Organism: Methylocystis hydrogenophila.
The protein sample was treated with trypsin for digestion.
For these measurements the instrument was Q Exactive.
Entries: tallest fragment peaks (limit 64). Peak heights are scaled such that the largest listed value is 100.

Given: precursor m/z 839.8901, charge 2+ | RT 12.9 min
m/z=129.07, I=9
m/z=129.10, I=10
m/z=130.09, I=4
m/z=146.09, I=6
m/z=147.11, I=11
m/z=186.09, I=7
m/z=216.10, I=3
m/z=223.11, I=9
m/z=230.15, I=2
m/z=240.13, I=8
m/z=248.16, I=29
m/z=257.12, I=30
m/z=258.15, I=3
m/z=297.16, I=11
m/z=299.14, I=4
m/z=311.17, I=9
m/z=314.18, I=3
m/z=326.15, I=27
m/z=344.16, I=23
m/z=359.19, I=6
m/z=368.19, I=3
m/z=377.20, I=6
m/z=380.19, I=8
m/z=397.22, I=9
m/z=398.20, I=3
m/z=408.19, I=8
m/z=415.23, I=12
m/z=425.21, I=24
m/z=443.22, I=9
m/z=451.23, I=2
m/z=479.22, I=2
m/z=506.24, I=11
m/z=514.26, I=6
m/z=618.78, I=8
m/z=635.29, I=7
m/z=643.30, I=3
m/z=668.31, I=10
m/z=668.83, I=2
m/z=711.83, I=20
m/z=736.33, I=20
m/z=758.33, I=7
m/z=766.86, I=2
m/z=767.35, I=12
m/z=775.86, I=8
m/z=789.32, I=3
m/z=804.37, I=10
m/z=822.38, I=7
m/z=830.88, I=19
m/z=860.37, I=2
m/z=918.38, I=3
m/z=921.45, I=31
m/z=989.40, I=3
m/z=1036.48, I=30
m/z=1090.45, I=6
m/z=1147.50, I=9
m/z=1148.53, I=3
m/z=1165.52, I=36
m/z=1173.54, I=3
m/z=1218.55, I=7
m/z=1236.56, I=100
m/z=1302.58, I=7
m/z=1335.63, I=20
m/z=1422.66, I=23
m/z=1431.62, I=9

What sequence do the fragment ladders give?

Taking the precursor at m/z 839.8901 with its charge of 2+, we get a neutral mass of 1677.766 Da.

y ladder from the C-terminus, baseline water + proton = 19.018:
y1 147.11: +128.09 = K
y2 248.16: +101.05 = T
y3 377.20: +129.04 = E
y4 506.24: +129.04 = E
y5 635.29: +129.05 = E
y6 736.33: +101.04 = T
y8 921.45: +185.12 = a gap that fits G + K (order open)
y9 1036.48: +115.03 = D
y10 1165.52: +129.04 = E
y11 1236.56: +71.04 = A
y12 1335.63: +99.07 = V
y13 1422.66: +87.03 = S
Interval from the last y ion to the full peptide (MH+): 256.11 = possibly Q + Q

Start at 1.007 (a proton) and follow the b series from the N-terminus:
b(n) 129.07: +128.06 = a gap that fits Q, or A + G (order open)
b(n) 257.12: +128.05 = Q
b(n) 344.16: +87.04 = S
b(n) 443.22: +99.06 = V
b(n) 514.26: +71.04 = A
b(n) 643.30: +129.04 = E
b(n) 758.33: +115.03 = D
b(n) 1173.54: +415.21 = residues left unassigned
b(n) 1302.58: +129.04 = E
b(n) 1431.62: +129.04 = E
Subtracting water and the last b ion from MH+: 229.14 = a gap that fits K + T (order open)

Sequence with mass gaps: {128.06}QSVAED{185.12}TEEETK.

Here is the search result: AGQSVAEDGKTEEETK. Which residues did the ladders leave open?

128.06 Da is AG, whose residues add up to 128.059.
185.12 Da is GK, whose residues add up to 185.116.
Whole peptide: calculated 1677.769 Da, measured 1677.766.

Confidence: confident
Peak labels: y11 = 1236.56, y10 = 1165.52, y8 = 921.45, b3 = 257.12, y9 = 1036.48, y2 = 248.16, b4-H2O = 326.15, b5-H2O = 425.21, b4 = 344.16, y13 = 1422.66, y12 = 1335.63, y6 = 736.33, y13²⁺ = 711.83, precursor-H2O²⁺ = 830.88, a5 = 415.23, y14-NH3²⁺ = 767.35, y1 = 147.11, y4 = 506.24, y1-H2O = 129.10, y12²⁺ = 668.31, y15²⁺ = 804.37, b5 = 443.22, b14 = 1431.62, b2 = 129.07, y10-H2O = 1147.50, internal SVA-H2O = 240.13, y14²⁺ = 775.86, y11²⁺ = 618.78, b8 = 758.33, y5 = 635.29, y11-H2O = 1218.55, internal GQ = 186.09, b13 = 1302.58, y3 = 377.20, b6 = 514.26, y3-H2O = 359.19, y1-NH3 = 130.09, b7 = 643.30, b12 = 1173.54, internal SVA = 258.15, internal QS = 216.10, y14-H2O²⁺ = 766.86, y2-H2O = 230.15